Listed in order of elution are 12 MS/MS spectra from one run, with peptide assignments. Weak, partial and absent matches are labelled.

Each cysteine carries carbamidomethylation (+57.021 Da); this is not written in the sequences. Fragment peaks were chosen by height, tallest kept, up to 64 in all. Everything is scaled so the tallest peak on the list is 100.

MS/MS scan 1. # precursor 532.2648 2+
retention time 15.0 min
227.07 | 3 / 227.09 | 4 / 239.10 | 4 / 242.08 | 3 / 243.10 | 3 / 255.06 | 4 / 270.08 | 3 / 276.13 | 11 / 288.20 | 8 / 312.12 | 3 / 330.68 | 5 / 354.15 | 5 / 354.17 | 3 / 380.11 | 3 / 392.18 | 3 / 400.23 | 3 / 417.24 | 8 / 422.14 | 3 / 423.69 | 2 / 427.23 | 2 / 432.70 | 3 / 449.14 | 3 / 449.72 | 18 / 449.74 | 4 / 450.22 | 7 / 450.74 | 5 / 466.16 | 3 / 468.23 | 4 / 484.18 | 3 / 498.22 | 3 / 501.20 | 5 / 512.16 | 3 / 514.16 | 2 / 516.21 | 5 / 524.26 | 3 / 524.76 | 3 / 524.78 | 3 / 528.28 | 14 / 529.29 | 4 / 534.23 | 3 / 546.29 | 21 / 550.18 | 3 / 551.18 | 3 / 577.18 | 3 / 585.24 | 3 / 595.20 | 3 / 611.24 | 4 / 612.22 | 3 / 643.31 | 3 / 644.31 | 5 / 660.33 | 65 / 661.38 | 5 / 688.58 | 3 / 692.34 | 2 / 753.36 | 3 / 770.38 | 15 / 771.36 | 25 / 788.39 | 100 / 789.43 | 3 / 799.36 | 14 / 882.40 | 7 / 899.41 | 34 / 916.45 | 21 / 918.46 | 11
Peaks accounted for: no assignments
Proposed peptide: none found

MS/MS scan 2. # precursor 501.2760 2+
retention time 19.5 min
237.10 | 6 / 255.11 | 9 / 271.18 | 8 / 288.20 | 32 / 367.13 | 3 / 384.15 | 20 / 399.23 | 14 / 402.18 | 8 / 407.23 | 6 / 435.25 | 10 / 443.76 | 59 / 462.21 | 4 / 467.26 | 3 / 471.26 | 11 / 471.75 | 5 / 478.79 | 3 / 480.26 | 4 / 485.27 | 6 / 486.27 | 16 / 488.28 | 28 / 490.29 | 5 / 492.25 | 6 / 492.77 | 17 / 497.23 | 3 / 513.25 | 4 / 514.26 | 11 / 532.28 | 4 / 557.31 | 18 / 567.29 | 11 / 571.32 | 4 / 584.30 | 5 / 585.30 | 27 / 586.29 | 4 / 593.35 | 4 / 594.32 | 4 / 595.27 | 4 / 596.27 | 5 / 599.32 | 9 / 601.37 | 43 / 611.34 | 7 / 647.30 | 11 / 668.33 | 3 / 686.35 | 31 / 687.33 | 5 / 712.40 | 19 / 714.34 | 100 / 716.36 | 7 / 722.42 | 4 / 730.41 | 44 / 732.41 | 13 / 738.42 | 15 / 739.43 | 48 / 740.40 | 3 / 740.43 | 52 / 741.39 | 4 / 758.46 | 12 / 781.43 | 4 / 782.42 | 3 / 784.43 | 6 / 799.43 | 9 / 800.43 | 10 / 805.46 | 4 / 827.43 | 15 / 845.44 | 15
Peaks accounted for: 288.20 (y(2)) | 488.28 (y(4)) | 601.37 (y(5)) | 730.41 (y(6)) | 443.76 (y(7)++) | 514.26 (b(4)) | 585.30 (b(5)) | 714.34 (b(6)) | 827.43 (b(7)) | 271.18 (y(2)-NH3) | 399.23 (y(3)-H2O) | 471.26 (y(4)-NH3) | 712.40 (y(6)-H2O) | 435.25 (y(7)-NH3++) | 255.11 (b(2)-NH3) | 384.15 (b(3)-NH3) | 497.23 (b(4)-NH3) | 567.29 (b(5)-H2O) | 486.27 (a(4)) | 557.31 (a(5)) | 686.35 (a(6)) | 799.43 (a(7)) | 492.77 (precursor-NH3++)
Proposed peptide: DRELAELR (prob. 99%)
PTMs: none
Elemental formula: C41H72N14O15
Error: +7.3 ppm
Cleavages seen: 7 of 7

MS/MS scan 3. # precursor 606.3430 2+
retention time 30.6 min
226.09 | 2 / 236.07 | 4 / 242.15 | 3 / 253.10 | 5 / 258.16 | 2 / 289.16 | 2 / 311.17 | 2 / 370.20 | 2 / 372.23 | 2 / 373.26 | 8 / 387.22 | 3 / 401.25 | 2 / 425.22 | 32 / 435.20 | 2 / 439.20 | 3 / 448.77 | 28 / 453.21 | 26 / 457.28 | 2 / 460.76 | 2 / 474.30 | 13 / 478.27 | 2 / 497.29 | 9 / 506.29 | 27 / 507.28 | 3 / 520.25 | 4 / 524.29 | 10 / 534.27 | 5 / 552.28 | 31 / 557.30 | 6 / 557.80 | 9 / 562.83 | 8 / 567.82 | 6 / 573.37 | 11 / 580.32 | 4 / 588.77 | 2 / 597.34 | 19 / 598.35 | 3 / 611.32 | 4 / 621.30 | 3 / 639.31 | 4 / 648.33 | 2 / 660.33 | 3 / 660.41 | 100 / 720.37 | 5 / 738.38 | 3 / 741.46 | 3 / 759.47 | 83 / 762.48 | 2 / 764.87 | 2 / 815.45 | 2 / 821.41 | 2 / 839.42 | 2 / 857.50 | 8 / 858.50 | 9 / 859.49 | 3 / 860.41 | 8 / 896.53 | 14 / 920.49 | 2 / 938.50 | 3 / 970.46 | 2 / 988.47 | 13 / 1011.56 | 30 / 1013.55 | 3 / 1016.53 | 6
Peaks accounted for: 573.37 (y(5)) | 660.41 (y(6)) | 759.47 (y(7)) | 1011.56 (y(9)) | 506.29 (y(9)++) | 562.83 (y(10)++) | 453.21 (b(4)) | 552.28 (b(5)) | 639.31 (b(6)) | 741.46 (y(7)-H2O) | 857.50 (y(8)-NH3) | 497.29 (y(9)-H2O++) | 435.20 (b(4)-H2O) | 534.27 (b(5)-H2O) | 621.30 (b(6)-H2O) | 821.41 (b(8)-NH3) | 597.34 (precursor-H2O++)
Proposed peptide: SLHDVSKAAKR (prob. 35%); or SLDHVSKAAKR (prob. 25%)
The order of two neighbouring residues is in doubt.

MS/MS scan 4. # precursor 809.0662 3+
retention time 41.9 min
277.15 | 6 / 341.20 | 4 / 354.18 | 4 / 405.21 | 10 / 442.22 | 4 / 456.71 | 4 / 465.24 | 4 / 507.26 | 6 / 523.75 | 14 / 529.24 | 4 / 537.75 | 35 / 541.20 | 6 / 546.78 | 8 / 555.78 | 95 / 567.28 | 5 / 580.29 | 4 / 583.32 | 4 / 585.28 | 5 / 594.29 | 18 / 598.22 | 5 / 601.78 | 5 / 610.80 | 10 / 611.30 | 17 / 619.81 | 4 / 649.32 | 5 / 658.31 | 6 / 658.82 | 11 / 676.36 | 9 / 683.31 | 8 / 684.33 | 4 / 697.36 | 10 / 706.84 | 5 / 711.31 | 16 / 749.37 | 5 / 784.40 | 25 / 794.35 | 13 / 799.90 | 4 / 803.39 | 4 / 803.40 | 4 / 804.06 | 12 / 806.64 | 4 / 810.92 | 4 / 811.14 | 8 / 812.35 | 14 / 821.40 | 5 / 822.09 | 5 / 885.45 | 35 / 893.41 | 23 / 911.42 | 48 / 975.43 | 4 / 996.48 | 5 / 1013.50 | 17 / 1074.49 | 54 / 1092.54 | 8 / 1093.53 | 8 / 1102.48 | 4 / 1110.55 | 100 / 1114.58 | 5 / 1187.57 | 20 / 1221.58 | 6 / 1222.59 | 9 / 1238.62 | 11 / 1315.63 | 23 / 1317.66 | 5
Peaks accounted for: no assignments
Proposed peptide: none found

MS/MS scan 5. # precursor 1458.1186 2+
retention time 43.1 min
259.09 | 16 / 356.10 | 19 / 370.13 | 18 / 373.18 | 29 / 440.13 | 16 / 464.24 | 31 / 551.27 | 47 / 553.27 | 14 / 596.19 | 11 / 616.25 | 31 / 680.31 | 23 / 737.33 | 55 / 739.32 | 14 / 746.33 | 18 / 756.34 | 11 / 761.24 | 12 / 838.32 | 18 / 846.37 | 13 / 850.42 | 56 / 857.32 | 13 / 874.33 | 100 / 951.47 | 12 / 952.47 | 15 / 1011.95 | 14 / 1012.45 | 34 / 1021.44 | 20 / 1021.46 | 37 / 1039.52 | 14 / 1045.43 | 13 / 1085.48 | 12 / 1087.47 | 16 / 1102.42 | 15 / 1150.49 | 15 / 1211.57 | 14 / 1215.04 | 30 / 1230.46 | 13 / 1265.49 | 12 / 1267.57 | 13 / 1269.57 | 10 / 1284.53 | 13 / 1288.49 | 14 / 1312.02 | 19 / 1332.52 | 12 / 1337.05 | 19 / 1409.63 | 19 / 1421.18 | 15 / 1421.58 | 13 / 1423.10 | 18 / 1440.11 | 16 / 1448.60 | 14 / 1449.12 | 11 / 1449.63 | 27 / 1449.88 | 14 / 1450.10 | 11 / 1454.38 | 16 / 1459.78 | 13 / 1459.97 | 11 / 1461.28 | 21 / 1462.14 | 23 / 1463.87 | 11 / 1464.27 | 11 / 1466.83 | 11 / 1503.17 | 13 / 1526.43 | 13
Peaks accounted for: no assignments
Proposed peptide: unknown

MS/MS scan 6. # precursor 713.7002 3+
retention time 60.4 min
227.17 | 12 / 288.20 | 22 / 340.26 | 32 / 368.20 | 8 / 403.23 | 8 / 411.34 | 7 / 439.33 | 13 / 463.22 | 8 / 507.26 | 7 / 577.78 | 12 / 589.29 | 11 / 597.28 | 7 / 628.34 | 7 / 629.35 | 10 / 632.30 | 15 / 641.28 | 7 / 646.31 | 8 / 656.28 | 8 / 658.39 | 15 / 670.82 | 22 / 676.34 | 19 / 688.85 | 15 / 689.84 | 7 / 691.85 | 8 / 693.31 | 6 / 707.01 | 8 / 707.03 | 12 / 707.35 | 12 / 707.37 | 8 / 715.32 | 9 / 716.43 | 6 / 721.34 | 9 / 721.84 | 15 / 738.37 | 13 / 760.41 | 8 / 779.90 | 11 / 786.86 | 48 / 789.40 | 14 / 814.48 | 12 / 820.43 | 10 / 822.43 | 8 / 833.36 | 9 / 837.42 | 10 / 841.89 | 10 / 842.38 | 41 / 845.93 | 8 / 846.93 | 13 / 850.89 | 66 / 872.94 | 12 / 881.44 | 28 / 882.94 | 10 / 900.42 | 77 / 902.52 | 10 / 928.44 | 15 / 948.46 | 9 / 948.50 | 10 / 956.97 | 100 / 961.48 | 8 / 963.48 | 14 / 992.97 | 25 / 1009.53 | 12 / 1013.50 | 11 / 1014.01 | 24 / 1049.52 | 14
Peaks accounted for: no assignments
Proposed peptide: none found

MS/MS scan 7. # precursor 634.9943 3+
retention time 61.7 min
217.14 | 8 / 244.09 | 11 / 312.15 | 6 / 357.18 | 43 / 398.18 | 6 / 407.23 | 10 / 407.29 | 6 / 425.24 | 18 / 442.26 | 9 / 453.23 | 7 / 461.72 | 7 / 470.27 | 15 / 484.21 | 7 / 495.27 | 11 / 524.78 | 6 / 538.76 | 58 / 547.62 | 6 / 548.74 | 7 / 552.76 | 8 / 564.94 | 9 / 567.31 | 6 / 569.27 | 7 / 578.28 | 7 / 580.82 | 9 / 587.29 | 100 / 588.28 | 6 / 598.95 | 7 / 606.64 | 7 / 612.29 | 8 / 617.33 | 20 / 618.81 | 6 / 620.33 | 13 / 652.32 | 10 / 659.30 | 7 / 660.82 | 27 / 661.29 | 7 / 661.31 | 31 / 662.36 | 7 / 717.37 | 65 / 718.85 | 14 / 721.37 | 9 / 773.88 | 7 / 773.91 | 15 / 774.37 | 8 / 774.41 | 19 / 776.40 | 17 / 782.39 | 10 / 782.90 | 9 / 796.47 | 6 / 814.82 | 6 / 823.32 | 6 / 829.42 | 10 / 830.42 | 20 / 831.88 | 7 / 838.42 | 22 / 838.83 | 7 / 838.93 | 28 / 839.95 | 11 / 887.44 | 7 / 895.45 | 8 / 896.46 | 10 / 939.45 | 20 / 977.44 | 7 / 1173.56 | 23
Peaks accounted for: 776.40 (y(7)) | 939.45 (y(8)) | 538.76 (y(9)++) | 1173.56 (y(10)) | 587.29 (y(10)++) | 660.82 (y(11)++) | 717.37 (y(12)++) | 773.91 (y(13)++) | 838.42 (y(14)++) | 895.45 (y(15)++) | 357.18 (b(3)) | 470.27 (b(4)) | 461.72 (y(8)-NH3++) | 578.28 (y(10)-H2O++) | 652.32 (y(11)-NH3++) | 829.42 (y(14)-H2O++) | 453.23 (b(4)-NH3) | 244.09 (NE internal) | 398.18 (PHY internal) | 495.27 (LFPH internal) | 661.31 (y(11)++ iso1) | 774.41 (y(13)++ iso1)
Proposed peptide: LNEILFPHYDTNSALR (prob. 99%)
PTMs: none
Elemental formula: C86H131N23O26
Error: -1.3 ppm
Cleavages seen: 9 of 15

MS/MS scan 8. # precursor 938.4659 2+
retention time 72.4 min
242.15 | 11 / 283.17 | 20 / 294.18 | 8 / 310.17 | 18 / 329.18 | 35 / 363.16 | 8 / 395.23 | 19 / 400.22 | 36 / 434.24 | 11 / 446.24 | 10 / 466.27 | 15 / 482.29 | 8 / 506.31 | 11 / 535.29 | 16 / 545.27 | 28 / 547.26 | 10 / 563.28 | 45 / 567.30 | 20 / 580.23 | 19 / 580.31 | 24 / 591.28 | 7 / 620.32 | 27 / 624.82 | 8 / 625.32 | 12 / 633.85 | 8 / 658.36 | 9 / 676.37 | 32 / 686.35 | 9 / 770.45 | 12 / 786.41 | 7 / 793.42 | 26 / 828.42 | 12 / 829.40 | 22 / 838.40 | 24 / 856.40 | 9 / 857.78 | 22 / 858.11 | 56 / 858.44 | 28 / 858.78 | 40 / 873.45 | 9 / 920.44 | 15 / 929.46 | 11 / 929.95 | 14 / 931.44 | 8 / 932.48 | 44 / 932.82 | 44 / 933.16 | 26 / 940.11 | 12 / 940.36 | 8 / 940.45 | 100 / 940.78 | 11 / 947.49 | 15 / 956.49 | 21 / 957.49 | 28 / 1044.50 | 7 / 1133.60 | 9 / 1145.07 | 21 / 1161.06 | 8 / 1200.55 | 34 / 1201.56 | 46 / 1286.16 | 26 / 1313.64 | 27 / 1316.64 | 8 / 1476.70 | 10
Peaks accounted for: no assignments
Proposed peptide: unidentified

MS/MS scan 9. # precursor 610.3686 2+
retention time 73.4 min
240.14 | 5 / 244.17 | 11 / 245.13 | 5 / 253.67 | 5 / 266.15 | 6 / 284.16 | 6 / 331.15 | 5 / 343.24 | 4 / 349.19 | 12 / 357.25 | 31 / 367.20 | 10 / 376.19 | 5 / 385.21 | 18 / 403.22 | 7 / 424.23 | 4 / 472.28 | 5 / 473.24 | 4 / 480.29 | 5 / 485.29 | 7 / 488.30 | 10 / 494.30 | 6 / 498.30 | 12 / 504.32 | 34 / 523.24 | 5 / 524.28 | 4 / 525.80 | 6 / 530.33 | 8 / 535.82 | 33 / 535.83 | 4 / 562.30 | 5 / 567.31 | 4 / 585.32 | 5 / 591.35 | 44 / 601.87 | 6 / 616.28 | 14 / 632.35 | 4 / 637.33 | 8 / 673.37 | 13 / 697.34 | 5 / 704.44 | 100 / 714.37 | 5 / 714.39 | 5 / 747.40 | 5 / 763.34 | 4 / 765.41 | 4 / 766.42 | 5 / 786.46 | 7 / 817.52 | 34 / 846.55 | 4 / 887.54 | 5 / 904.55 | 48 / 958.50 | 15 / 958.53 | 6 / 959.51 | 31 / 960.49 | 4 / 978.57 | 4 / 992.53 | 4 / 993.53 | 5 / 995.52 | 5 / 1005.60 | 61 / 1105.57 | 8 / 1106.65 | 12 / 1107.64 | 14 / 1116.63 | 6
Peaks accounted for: no assignments
Proposed peptide: no reliable match

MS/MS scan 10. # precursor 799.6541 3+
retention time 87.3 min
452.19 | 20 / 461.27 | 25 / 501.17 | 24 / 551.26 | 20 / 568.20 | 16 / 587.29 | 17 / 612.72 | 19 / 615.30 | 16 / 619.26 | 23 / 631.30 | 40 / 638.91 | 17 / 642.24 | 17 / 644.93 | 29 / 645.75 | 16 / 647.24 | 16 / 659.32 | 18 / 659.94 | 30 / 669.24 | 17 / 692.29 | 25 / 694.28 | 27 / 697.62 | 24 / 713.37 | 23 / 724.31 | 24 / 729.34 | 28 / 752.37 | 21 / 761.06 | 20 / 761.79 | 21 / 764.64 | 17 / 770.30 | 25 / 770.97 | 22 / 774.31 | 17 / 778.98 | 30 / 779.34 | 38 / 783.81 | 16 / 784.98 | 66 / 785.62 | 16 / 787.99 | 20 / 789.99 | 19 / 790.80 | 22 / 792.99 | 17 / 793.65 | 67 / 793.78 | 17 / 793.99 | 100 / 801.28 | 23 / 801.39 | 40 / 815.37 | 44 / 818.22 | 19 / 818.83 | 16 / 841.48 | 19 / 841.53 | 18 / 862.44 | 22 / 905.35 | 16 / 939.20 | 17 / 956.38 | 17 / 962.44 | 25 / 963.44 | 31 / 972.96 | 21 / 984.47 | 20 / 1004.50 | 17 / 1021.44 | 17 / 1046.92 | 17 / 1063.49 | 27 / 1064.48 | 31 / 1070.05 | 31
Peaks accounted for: no assignments
Proposed peptide: no confident match

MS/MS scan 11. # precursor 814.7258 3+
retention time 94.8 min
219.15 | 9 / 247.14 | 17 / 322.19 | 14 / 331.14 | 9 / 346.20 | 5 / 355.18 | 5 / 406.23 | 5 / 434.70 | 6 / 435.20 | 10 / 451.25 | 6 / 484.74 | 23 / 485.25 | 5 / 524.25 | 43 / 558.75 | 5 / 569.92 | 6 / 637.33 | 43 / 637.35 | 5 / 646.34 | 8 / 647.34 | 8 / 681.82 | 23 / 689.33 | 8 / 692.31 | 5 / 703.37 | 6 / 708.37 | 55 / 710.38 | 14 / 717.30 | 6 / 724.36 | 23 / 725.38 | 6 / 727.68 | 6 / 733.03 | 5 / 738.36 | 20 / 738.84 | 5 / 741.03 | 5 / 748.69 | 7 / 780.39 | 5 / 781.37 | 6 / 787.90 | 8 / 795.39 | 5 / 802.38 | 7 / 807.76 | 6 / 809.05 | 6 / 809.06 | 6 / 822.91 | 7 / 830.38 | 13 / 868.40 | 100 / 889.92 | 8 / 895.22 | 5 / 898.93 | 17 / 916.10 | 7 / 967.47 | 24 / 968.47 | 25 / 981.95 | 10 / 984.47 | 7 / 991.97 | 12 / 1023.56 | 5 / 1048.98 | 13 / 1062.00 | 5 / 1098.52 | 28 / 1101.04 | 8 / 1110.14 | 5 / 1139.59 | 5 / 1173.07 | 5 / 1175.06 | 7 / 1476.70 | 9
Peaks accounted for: no assignments
Proposed peptide: not identified

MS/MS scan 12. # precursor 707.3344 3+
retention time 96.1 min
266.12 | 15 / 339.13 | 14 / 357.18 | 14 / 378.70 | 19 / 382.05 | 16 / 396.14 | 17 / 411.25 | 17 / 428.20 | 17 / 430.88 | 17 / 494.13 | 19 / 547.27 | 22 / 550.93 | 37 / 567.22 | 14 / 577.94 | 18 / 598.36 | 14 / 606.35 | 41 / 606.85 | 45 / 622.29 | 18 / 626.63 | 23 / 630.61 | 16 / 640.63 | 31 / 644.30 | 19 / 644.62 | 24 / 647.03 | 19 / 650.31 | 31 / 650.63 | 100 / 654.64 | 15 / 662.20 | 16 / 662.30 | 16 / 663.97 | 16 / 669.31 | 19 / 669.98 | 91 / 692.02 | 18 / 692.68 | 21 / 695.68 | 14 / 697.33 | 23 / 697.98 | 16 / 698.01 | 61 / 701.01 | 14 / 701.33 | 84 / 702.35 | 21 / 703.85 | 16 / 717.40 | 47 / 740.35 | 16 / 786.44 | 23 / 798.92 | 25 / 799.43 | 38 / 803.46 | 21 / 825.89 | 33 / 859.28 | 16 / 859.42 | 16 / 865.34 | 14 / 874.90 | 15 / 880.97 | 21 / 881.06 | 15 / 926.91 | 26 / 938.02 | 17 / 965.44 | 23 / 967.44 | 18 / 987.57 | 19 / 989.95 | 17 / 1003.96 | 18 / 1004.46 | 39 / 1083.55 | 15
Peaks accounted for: no assignments
Proposed peptide: unknown

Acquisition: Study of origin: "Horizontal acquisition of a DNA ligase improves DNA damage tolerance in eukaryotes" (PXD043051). Species sampled: Adineta vaga. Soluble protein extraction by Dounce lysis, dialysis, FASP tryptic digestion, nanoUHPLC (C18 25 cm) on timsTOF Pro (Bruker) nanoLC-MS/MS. Recorded for this sample: material: whole animal soluble protein extract. The digesting enzyme was trypsin. Data were collected on timsTOF Pro.